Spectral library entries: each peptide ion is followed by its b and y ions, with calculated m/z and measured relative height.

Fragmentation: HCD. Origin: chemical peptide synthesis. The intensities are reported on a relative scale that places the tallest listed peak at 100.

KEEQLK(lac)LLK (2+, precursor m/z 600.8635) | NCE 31
147.113   100 y1
258.145   19 b2
260.197   48 y2
373.281   21 y3
387.187   15 b3
414.727   29 b6++
515.246   5 b4
527.811   3 b8++
536.816   2 y8++
573.397   20 y4
628.330   16 b5
686.481   19 y5
814.540   19 y6
828.446   33 b6
941.530   45 b7
943.582   62 y7
1054.614   29 b8
1072.625   67 y8

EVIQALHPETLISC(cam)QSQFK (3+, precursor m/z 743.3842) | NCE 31
147.113   37 y1
229.118   67 b2
294.181   18 y2
342.202   7 b3
399.184   9 y6++
422.240   9 y3
442.700   4 y7++
470.261   3 b4
499.242   18 y8++
509.272   43 y4
555.784   4 y9++
606.308   11 y10++
616.338   3 b11++
637.330   31 y5
654.382   1 b6
716.396   1 b13++
719.356   13 y12++
787.885   10 y13++
791.441   4 b7
797.361   30 y6
879.946   2 y15++
884.393   100 y7
943.975   18 y16++
997.477   22 y8
1000.517   24 y17++
1110.561   4 y9
1211.609   15 y10
1231.668   7 b11
1344.752   1 b12
1437.704   54 y12

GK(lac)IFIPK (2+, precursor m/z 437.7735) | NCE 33
147.113   15 y1
244.166   100 y2
258.145   40 b2
357.250   9 y3
371.229   16 b3
409.263   1 y6++
504.318   7 y4
518.297   4 b4
617.402   13 y5

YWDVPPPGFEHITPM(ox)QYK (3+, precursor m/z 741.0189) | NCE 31
147.113   16 y1
293.139   4 y4++
310.176   12 y2
350.150   44 b2
438.235   5 y3
465.177   100 b3
517.260   10 y8++
564.245   7 b4
655.316   3 y10++
682.323   22 y5
732.353   29 y12++
770.367   1 b13++
780.879   50 y13++
783.371   10 y6
829.406   97 y14++
855.404   2 b7
936.453   1 y16++
1033.514   11 y8
1059.493   3 b9
1162.556   3 y9
1366.646   2 y11
1463.699   4 y12
1560.752   1 y13

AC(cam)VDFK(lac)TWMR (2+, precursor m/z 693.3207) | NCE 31
175.119   100 y1
306.159   41 y2
331.143   7 b3
397.205   5 y5++
446.170   18 b4
470.739   1 y6++
492.239   13 y3
528.253   4 y7++
593.239   2 b5
593.286   86 y4
793.403   56 y5
940.471   62 y6
1055.498   86 y7
1080.482   3 b8
1154.566   76 y8

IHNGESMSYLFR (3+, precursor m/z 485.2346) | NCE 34
175.119   55 y1
251.150   41 b2
276.132   2 b5++
299.671   3 y4++
322.187   35 y2
365.193   10 b3
422.215   4 b4
435.271   70 y3
551.257   13 b5
598.335   49 y4
602.277   3 y10++
638.289   27 b6
685.367   100 y5
769.330   4 b7
816.407   7 y6
856.362   4 b8
903.439   4 y7

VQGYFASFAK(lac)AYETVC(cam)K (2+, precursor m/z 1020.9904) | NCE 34
147.113   24 y1
228.134   99 b2
285.156   100 b3
448.219   14 b4
535.763   51 y8++
666.325   9 b6

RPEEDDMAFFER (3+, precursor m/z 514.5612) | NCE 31
175.119   66 y1
192.106   1 b3++
226.119   9 y3++
299.653   10 y4++
304.162   13 y2
335.171   2 y5++
383.204   16 b3
437.174   3 b7++
451.230   55 y3
458.205   1 y7++
512.246   3 b4
598.298   100 y4
627.273   12 b5
669.336   46 y5
742.300   97 b6
800.376   10 y6
873.341   26 b7
915.403   3 y7
944.378   31 b8
1030.430   3 y8
1091.446   2 b9

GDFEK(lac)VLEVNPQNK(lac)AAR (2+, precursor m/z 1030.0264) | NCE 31
175.119   44 y1
246.156   11 y2
317.193   15 y3
320.124   8 b3
449.167   15 b4
631.352   5 y5
649.283   29 b5
656.354   14 y11++
748.351   21 b6
759.411   2 y6
856.464   100 y7
861.435   14 b7
944.002   3 y15++
970.506   74 y8
990.478   13 b8
1069.575   45 y9
1089.546   10 b9
1198.617   41 y10
1203.589   3 b10
1311.702   52 y11
1410.770   31 y12
1610.886   4 y13